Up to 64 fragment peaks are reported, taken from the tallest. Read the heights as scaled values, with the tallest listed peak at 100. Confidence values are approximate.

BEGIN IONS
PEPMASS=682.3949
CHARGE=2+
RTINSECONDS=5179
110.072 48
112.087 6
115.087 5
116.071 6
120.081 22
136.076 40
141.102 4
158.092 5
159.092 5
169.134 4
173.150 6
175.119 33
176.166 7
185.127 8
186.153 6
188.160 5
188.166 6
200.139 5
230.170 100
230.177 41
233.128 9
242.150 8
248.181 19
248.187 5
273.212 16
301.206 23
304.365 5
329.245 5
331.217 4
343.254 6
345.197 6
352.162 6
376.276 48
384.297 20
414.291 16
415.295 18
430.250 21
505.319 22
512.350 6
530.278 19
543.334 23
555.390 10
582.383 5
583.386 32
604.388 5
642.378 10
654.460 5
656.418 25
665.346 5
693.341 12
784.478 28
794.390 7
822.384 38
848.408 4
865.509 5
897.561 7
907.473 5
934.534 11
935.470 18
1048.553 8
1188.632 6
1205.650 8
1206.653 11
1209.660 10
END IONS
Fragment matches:
175.119  y1 +R
934.534  y7
301.206  b1 +[TMT6plex]-A
430.250  b2 +E
543.334  b3 +L
656.418  b4 +L
784.478  b5 +Q
897.561  b6 +L
158.092  y1-NH3
273.212  a1
112.087  imm(R-NH3)
136.076  imm(Y)
230.170  intact tag
Candidate sequences:
- [TMT6plex]-AELLQLYER, 0.99
Modified residues: a TMT 6/10/11-plex tag on the N-terminus
Error: +3.1 ppm
Explained intensity: 36%
Bonds covered: 7 of 8
Source protein: Telomerase-binding protein EST1A (SMG6, Q86US8)
Residues: 617-625
Precursor neutral mass: 1362.775 Da
Order not shown by the fragments: Y7-E8

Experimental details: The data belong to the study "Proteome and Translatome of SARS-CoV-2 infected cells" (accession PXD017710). The sample derives from Homo sapiens. Sample details: run type: fraction series; material: cells; fraction: 4. Protein digestion was performed with trypsin. The instrument in this experiment was Q Exactive HF; ions were fragmented by HCD.